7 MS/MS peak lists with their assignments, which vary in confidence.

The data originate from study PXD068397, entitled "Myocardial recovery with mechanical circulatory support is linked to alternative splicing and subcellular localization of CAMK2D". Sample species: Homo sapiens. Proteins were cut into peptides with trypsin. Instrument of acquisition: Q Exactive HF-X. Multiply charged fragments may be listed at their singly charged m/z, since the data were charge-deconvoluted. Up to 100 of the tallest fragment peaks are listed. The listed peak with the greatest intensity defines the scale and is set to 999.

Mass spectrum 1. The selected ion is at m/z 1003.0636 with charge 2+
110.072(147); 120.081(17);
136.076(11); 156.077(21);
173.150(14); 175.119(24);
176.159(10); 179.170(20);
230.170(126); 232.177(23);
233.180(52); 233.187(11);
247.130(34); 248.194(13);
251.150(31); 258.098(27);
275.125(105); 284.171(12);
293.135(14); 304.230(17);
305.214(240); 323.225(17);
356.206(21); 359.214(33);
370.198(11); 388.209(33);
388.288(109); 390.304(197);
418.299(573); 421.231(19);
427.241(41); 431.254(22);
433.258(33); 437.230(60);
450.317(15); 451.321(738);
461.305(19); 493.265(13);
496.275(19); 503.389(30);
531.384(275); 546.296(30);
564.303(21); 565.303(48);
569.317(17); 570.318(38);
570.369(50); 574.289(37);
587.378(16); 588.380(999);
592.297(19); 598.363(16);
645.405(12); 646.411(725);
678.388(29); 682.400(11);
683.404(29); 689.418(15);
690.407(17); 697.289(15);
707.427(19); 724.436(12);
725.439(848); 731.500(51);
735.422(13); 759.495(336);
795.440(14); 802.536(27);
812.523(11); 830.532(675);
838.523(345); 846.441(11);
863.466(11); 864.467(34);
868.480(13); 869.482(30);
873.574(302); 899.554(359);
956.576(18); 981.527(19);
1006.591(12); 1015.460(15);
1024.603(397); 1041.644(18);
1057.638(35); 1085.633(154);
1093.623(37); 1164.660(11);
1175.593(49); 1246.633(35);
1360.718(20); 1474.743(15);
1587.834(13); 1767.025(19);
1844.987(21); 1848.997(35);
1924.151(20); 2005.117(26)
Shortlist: {"[+304.2071]-LLDIAC[+47.9847]WIHHK[+304.2071]": "40%"}
Peak identities: 588.380 y2, 725.439 y3, 451.321 y1, 646.411 b3, 830.532 b5, 418.299 b1, 1024.603 y5, 838.523 y4, 759.495 b4, 531.384 b2, 305.214 cleaved tag, 390.304 a1, 110.072 immonium H, 275.125 HH internal, 437.230 WIH internal, 731.500 a4, 570.369 y2-H2O, 1175.593 y6, 574.289 WIHH internal, 1246.633 y7, 247.130 HH-CO internal, 388.209 IHH internal, 251.150 IH internal, 503.389 a2, 802.536 a5, 2005.117 prec, 981.527 b6, 707.427 y3-H2O, 1474.743 y9, 1587.834 y10, 812.523 b5-H2O

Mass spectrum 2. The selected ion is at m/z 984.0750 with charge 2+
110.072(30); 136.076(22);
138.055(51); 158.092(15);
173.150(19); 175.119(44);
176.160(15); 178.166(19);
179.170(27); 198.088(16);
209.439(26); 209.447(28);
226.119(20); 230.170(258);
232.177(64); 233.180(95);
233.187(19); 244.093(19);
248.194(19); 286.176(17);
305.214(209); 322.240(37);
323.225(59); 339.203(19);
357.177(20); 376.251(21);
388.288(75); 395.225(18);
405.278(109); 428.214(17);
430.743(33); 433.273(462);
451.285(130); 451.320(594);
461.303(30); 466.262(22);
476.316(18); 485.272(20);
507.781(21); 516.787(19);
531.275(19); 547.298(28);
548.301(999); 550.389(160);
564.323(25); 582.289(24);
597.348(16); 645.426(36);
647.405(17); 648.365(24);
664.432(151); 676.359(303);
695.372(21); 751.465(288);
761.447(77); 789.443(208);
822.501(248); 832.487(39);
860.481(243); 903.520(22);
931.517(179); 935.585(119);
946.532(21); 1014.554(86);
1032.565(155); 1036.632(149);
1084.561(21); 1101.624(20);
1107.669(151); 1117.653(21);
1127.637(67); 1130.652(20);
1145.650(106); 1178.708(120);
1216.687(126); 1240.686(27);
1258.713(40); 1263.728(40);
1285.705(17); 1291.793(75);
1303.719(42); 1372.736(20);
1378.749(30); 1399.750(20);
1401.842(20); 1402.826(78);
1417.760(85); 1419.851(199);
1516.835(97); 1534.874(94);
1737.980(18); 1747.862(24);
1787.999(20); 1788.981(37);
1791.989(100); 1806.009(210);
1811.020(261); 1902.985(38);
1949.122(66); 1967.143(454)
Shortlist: {"(+304.21)-QN(+0.98)QLAATLASNVK(+304.21)": "99%"}
Calculated monoisotopic mass: 1966.1344 Da
Error: +0.5 ppm
Bond coverage: 12 of 12
Peak identities: 548.301 b2, 451.320 y1, 433.273 b1, 1967.143 prec, 676.359 b3, 751.465 y4, 822.501 y5, 860.481 b5, 305.214 cleaved tag, 789.443 b4, 1419.851 y11, 931.517 b6, 550.389 y2, 1032.565 b7, 1107.669 y8, 664.432 y3, 1036.632 y7, 1216.687 b9, 1178.708 y9, 935.585 y6, 405.278 a1, 1145.650 b8, 1516.835 b12, 1534.874 y12, 1014.554 b7-H2O, 1417.760 b11, 1402.826 y11-NH3, 761.447 a4, 1291.793 y10, 1127.637 b8-H2O, 1303.719 b10, 832.487 a5, 648.365 a3, 903.520 a6, 1117.653 a8, 1401.842 y11-H2O, 357.177 N(+0.98)QL internal, 1399.750 b11-H2O, 244.093 N(+0.98)Q internal, 531.275 b2-NH3, 286.176 ATL internal, 1285.705 b10-H2O, 647.405 y3-NH3, 428.214 N(+0.98)QLA internal

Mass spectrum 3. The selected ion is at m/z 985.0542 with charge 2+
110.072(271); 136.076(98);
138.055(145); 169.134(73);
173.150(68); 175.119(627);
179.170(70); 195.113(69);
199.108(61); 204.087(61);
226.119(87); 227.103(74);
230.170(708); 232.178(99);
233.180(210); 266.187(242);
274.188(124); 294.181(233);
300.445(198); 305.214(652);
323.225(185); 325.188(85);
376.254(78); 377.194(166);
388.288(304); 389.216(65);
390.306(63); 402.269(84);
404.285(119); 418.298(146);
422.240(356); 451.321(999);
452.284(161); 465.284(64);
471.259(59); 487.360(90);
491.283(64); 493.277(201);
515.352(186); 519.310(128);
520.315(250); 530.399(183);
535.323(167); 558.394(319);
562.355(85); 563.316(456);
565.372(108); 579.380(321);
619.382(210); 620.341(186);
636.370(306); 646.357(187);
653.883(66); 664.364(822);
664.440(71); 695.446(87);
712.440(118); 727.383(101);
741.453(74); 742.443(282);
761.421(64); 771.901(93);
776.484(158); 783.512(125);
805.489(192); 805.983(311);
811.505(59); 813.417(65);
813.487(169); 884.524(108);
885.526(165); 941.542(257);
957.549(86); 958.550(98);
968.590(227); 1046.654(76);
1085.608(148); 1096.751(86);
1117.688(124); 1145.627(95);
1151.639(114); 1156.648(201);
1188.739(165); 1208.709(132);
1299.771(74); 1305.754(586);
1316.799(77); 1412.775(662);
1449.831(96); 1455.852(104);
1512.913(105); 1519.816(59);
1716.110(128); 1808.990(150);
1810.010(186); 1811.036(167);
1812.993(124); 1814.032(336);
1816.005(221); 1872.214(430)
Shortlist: {"(+304.21)-E(-18.01)FTPPVQAAYQK(+304.21)": "85%"}
Calculated monoisotopic mass: 1968.0966 Da
Error: -1.4 ppm
Bond coverage: 9 of 11
Peak identities: 451.321 y1, 664.364 b3, 305.214 cleaved tag, 1305.754 y9, 563.316 b2, 422.240 PPVQ internal, 579.380 y2, 636.370 a3, 742.443 y3, 294.181 PPV internal, 1156.648 b8, 493.277 PPVQA internal, 646.357 b3-H2O, 813.487 y4, 535.323 a2, 1085.608 b7, 1208.709 y8, 884.524 y5, 136.076 immonium Y, 958.550 b6 M+1, 957.549 b6, 562.355 y2-NH3, 325.188 PVQ internal, 761.421 b4

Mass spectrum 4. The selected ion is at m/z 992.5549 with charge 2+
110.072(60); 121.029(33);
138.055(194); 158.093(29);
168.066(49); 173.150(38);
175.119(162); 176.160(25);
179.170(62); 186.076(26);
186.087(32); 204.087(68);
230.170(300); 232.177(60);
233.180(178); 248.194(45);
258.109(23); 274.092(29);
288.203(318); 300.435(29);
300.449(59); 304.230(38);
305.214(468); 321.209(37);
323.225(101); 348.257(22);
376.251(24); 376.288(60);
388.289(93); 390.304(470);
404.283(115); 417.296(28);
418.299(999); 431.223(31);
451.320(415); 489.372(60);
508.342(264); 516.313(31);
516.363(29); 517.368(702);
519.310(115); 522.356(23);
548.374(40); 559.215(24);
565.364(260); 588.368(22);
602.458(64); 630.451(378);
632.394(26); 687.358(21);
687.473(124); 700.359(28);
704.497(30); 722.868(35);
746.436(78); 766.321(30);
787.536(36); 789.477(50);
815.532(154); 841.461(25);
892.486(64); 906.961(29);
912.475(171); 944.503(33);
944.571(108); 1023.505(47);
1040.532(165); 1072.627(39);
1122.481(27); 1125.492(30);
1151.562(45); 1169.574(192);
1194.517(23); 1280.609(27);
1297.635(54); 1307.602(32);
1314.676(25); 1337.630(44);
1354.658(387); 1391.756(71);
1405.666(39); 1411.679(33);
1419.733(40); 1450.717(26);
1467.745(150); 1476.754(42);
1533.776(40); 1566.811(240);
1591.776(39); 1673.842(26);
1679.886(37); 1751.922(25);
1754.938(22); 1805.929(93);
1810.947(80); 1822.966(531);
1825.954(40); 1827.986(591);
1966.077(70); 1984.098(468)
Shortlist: {"(+304.21)-IVLGQEQD(-18.01)SYGGK(+304.21)": "75%", "(+304.21)-IVLGQEQDS(-18.01)YGGK(+304.21)": "10%"}
Localization is not certain.
Peak identities (first sequence): 418.299 b1, 517.368 b2, 390.304 a1, 1984.098 prec, 305.214 cleaved tag, 451.320 y1, 1354.658 y10, 630.451 b3, 508.342 y2, 565.364 y3, 1566.811 y12, 1169.574 y8, 912.475 y6, 1040.532 y7, 815.532 b5, 1467.745 y11, 687.473 b4, 944.571 b6, 1391.756 a10, 602.458 a3, 489.372 a2, 1297.635 y9, 1023.505 y7-NH3, 1151.562 y8-H2O, 1337.630 y10-NH3, 1476.754 b11, 1419.733 b10, 1533.776 b12, 1072.627 b7, 787.536 a5, 186.087 GQ internal, 158.093 GQ-CO internal, 1280.609 y9-NH3, 1450.717 y11-NH3, 258.109 QE internal

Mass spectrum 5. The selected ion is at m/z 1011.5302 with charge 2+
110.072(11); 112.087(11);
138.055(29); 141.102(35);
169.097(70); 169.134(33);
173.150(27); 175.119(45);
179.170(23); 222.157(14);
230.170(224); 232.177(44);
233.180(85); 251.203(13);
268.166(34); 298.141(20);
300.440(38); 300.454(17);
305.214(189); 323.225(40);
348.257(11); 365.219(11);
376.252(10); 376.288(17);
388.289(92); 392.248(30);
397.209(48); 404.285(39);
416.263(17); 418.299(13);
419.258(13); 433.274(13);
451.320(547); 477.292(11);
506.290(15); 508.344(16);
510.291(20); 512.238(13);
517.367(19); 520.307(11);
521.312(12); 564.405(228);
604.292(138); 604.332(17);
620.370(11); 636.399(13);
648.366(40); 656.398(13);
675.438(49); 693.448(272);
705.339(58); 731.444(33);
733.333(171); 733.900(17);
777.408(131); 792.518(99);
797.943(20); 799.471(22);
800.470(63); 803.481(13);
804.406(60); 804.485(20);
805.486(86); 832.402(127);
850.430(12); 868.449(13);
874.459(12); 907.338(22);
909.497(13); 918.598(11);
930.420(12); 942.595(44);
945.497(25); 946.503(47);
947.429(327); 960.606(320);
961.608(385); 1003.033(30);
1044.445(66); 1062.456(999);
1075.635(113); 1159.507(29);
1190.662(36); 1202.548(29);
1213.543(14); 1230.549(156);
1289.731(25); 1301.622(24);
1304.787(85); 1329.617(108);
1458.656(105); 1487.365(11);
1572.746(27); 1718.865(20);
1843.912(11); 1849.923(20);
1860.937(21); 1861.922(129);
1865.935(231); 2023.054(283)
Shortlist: {"(+304.21)-SD(-18.01)DEVDDPAVELK(+304.21)": "45%", "(+304.21)-SDD(-18.01)EVDDPAVELK(+304.21)": "45%"}
Localization is not certain.
Peak identities (first sequence): 1062.456 b7, 451.320 y1, 961.608 y6 M+1, 947.429 b6, 960.606 y6, 693.448 y3, 564.405 y2, 305.214 cleaved tag, 733.333 b4, 1230.549 b9, 604.292 b3, 832.402 b5, 1075.635 y7, 1329.617 b10, 1458.656 b11, 792.518 y4, 169.097 PA internal, 1044.445 b7-H2O, 804.406 a5, 705.339 a4, 675.438 y3-H2O, 397.209 PAVE internal, 942.595 y6-H2O, 1190.662 y8, 141.102 PA-CO internal, 268.166 PAV internal, 392.248 b1, 1202.548 a9, 1159.507 b8, 1289.731 y9, 1301.622 a10, 510.291 PAVEL internal

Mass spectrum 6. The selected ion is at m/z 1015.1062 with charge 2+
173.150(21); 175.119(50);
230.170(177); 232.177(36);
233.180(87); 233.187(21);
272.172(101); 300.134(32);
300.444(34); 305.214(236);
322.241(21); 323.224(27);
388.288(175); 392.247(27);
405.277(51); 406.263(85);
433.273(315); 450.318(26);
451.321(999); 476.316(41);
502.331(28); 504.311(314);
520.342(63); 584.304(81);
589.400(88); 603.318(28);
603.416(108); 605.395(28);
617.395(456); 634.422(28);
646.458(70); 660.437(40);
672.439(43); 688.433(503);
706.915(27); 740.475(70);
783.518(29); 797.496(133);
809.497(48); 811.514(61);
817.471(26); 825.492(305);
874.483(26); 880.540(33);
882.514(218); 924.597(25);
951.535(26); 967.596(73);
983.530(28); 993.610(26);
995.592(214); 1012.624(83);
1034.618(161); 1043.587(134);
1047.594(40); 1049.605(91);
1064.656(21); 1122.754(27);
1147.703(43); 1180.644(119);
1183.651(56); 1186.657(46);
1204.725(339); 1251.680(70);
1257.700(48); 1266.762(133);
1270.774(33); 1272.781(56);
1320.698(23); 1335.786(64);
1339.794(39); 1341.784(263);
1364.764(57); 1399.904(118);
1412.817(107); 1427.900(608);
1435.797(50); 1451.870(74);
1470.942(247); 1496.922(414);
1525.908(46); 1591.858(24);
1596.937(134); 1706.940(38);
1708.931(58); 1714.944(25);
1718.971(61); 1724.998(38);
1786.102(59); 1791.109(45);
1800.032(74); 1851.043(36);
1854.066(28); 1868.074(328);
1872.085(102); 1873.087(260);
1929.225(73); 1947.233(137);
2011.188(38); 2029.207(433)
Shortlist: {"[+304.2071]-QALAHGLK[+304.2071]C[+47.9847]K[+304.2071]": "40%"}
Peak identities: 451.321 y1, 1427.900 b8, 688.433 b4, 617.395 b3, 2029.207 prec, 1204.725 y5, 433.273 b1, 504.311 b2, 825.492 b5, 1341.784 y6, 305.214 cleaved tag, 882.514 b6, 995.592 b7, 1034.618 y3, 1596.937 y9, 797.496 a5, 1399.904 a8, 603.416 GLK[+304.2071] internal, 1412.817 y7, 589.400 a3, 584.304 y2-H2O, 967.596 a7, 740.475 HGLK[+304.2071] internal, 405.277 a1, 1525.908 y8, 1147.703 y4, 476.316 a2, 660.437 a4, 706.915 y7++

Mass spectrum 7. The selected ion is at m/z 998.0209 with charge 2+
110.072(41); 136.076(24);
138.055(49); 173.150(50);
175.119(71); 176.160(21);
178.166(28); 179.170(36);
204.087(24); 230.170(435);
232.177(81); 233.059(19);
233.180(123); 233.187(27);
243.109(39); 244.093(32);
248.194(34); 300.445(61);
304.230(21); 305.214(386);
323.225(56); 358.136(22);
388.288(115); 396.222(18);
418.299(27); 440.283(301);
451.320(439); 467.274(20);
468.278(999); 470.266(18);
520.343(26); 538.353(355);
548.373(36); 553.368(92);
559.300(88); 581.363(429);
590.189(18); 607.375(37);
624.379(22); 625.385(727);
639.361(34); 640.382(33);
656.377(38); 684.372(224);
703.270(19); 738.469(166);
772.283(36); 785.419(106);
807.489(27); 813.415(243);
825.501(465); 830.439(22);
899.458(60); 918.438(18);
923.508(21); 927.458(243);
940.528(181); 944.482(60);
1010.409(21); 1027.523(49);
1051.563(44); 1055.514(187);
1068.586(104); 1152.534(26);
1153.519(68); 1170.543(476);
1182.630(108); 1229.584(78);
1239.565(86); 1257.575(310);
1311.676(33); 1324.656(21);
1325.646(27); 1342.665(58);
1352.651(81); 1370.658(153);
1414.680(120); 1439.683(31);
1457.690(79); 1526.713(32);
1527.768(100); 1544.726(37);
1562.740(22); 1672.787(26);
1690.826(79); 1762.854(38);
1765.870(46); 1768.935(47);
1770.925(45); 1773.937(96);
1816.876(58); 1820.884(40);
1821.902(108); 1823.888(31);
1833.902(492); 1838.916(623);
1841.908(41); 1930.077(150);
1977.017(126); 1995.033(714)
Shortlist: {"[+304.2071]-YICENQDSISSK[+304.2071]": "90%"}
Peak identities: 468.278 b1, 625.385 y3, 1995.033 prec, 1170.543 b7, 825.501 y5, 451.320 y1, 581.363 b2, 305.214 cleaved tag, 538.353 y2, 1257.575 b8, 440.283 a1, 927.458 b5, 813.415 b4, 684.372 b3, 1055.514 b6, 940.528 y6, 738.469 y4, 1370.658 b9, 1414.680 y10, 1182.630 y8, 785.419 a4, 1068.586 y7, 1527.768 y11, 553.368 a2, 1239.565 b8-H2O, 1352.651 b9-H2O, 1457.690 b10, 1229.584 a8, 1153.519 b7-NH3, 899.458 a5, 1342.665 a9, 1027.523 a6, 1051.563 y7-NH3, 243.109 NQ internal, 656.377 a3, 607.375 y3-H2O, 1544.726 b11, 1311.676 y9, 244.093 EN internal, 1526.713 b11-H2O, 1439.683 b10-H2O, 807.489 y5-H2O, 520.343 y2-H2O, 1152.534 b7-H2O, 136.076 immonium Y, 358.136 NQD internal, 923.508 y6-NH3, 233.059 CE internal